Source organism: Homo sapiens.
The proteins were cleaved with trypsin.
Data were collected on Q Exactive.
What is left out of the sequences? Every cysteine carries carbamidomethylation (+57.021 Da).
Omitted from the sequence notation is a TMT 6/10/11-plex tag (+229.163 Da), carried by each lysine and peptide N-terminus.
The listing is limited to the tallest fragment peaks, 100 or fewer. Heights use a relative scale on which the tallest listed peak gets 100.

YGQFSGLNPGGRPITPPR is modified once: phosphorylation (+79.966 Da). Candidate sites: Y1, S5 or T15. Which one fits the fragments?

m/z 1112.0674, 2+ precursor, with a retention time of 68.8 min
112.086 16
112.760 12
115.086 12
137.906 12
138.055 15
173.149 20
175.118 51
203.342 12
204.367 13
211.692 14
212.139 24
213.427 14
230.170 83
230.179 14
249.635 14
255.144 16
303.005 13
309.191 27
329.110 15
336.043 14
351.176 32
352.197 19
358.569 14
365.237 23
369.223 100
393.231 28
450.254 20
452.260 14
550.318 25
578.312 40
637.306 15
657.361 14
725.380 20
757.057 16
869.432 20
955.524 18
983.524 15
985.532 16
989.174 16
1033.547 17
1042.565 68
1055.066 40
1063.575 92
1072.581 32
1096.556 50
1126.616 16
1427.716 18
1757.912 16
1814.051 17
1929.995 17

Modification site T15, peptide YGQFSGLNPGGRPIT(+79.97)PPR. Ion evidence (b6 at 869.432 and b8 at 1096.556) fits T15, not S5. The ion evidence from b1 at 393.231, b3 at 578.312 and b8 at 1096.556 matches a modified T15 and not a modification on Y1.

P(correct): 0.99
Assigned peaks: 175.118 (y1), 369.223 (y3), 393.231 (b1), 450.254 (b2), 578.312 (b3), 725.380 (b4), 869.432 (b6), 1096.556 (b8), 255.144 (y2-NH3), 352.197 (y3-NH3), 452.260 (y4-H3PO4), 365.237 (a1), 550.318 (a3), 112.086 (R-NH3 immonium), 230.170 (intact tag)